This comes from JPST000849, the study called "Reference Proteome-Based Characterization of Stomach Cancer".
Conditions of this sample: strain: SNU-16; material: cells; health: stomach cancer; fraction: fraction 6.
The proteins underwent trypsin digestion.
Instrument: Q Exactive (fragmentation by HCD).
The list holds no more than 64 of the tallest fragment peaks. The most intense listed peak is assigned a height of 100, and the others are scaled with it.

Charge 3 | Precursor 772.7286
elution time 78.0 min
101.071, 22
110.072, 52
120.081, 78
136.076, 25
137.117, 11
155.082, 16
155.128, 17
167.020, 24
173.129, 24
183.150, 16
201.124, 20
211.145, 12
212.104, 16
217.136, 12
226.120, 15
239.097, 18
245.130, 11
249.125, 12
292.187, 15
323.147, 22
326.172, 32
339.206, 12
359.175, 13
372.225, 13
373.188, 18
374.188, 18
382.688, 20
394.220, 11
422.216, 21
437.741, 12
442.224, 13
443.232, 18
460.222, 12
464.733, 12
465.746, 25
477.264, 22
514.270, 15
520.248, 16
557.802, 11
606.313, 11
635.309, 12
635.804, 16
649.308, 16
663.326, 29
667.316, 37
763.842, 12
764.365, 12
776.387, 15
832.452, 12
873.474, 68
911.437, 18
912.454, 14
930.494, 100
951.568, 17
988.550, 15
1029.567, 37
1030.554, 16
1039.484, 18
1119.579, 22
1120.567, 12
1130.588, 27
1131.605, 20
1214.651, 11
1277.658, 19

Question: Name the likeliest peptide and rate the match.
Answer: GQHVTGSPFQFTVGPLGEGGAHK[+8.0142] [0.99]

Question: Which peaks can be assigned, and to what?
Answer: 101.071 -> immonium Q, 110.072 -> immonium H, 120.081 -> immonium F, 137.117 -> y1-H2O, 155.082 -> internal GP, 155.128 -> y1, 173.129 -> internal VT-CO, 183.150 -> internal PL-CO, 201.124 -> internal VT, 211.145 -> internal PL, 245.130 -> internal PF, 249.125 -> internal FT, 292.187 -> y2, 323.147 -> b3, 373.188 -> internal PFQ, 382.688 -> b8²⁺, 394.220 -> a4, 422.216 -> b4, 460.222 -> internal SPFQ, 465.746 -> y10²⁺, 477.264 -> y5, 520.248 -> b10²⁺, 606.313 -> y6, 635.309 -> b12-H2O²⁺, 635.804 -> b12-NH3²⁺, 649.308 -> b7-H2O, 663.326 -> y7, 667.316 -> b7, 764.365 -> b8, 873.474 -> y9, 911.437 -> b9, 930.494 -> y10, 1029.567 -> y11, 1039.484 -> b10, 1130.588 -> y12, 1277.658 -> y13

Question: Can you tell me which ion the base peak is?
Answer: That peak, m/z 930.494, is y10: the last 10 residues (GPLGEGGAHK), charge 1+.

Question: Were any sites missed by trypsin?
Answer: Count: 0.